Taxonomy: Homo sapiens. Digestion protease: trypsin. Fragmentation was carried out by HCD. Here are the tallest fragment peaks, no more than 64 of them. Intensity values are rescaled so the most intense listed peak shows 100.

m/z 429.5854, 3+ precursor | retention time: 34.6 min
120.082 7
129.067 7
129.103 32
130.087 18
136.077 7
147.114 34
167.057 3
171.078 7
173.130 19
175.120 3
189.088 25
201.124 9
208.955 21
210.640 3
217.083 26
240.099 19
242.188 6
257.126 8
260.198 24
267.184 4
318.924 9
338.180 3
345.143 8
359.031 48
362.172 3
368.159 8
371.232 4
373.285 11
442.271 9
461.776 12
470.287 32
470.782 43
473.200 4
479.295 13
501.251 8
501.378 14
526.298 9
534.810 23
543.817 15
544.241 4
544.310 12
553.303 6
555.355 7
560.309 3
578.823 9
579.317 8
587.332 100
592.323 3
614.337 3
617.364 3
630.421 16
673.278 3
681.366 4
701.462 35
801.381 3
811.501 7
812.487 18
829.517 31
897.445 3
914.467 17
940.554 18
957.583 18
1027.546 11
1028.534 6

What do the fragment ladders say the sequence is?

The precursor has m/z 429.5854 and charge 3+, which gives a neutral mass of 1285.734 Da.

y ions in order from the C-terminus, measured from water plus a proton (19.018):
y1 147.114: +128.096 = K
y2 260.198: +113.084 = L/I
y3 373.285: +113.087 = L/I
y4 501.378: +128.093 = K
y5 630.421: +129.043 = E
y6 701.462: +71.041 = A
y7 829.517: +128.055 = Q
y8 957.583: +128.066 = Q
Delta mass, final y ion to intact peptide (MH+): 329.16 = an unresolved gap

b series, reading in from the N-terminus, initial value a proton (1.007):
b2 201.124: +200.117 = a mass that would fit L/I + S, or T + V
b? 914.467: +713.343 = an unresolved gap
b? 1027.546: +113.079 = L/I
The last b ion falls 241.19 short of MH+ minus water, which corresponds to a mass that would fit K + L/I

Given the precursor mass, the b ion at 201.124 and the y ion at 957.583 break bonds that are 129.04 apart: E

Together the steps give <gap 200.117>EQQAEKLLK, with each open stretch written as its mass. Mass does not tell L from I, so L stands for either.

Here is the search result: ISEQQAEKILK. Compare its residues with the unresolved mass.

200.117 = IS (calculated 200.116)
Its calculated mass is 1285.724 Da, and the precursor gives 1285.734.

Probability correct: 0.99
Ion assignments:
| m/z | ion |
|---|---|
| 129.103 | y1-H2O |
| 130.087 | y1-NH3 |
| 147.114 | y1 |
| 173.130 | a2 |
| 189.088 | SE-CO internal |
| 201.124 | b2 |
| 217.083 | SE internal |
| 242.188 | y2-H2O |
| 257.126 | QQ internal |
| 260.198 | y2 |
| 345.143 | SEQ internal |
| 371.232 | EKI internal |
| 373.285 | y3 |
| 442.271 | AEKI internal |
| 470.287 | y8-H2O++ |
| 470.782 | y8-NH3++ |
| 473.200 | SEQQ internal |
| 479.295 | y8++ |
| 501.378 | y4 |
| 534.810 | y9-H2O++ |
| 543.817 | y9++ |
| 578.823 | y10-NH3++ |
| 587.332 | y10++ |
| 630.421 | y5 |
| 701.462 | y6 |
| 811.501 | y7-H2O |
| 812.487 | y7-NH3 |
| 829.517 | y7 |
| 897.445 | b8-NH3 |
| 914.467 | b8 |
| 940.554 | y8-NH3 |
| 957.583 | y8 |
| 1027.546 | b9 |